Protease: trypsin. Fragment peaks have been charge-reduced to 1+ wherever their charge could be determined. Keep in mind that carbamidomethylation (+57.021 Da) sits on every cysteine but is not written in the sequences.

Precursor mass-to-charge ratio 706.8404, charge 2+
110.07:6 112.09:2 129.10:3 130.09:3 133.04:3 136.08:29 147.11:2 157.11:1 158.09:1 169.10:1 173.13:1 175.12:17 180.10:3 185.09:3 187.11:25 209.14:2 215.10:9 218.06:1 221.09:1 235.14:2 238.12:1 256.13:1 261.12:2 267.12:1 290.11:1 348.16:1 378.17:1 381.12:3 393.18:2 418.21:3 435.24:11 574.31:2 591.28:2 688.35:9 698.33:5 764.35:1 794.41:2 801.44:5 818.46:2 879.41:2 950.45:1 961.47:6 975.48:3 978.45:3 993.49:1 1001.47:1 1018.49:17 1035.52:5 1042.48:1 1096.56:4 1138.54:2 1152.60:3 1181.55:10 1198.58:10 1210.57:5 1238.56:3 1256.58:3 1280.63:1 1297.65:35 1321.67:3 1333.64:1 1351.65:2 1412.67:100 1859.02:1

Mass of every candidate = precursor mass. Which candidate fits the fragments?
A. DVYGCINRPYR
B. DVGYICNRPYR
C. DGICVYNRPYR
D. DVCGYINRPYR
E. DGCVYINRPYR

The answer is A.

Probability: 99%
Assigned peaks:
y1 175.12
y3 435.24
y6 818.46
y8 1035.52
y9 1198.58
y10 1297.65
b2 215.10
b3 378.17
b8 978.45
b10 1238.56
y1-H2O 157.11
y1-NH3 158.09
y3-NH3 418.21
y4-NH3 574.31
y5-NH3 688.35
y6-NH3 801.44
y7-NH3 961.47
y8-NH3 1018.49
y9-NH3 1181.55
y9-NH3^2 591.28
y10-NH3 1280.63
a2 187.11
a8 950.45
a10 1210.57
precursor-NH3^2 698.33
precursor 1412.67
int. GC 218.06
int. YG 221.09
int. PY 261.12
int. YGC 381.12
immonium R-NH3 112.09
immonium C(cam) 133.04
immonium Y 136.08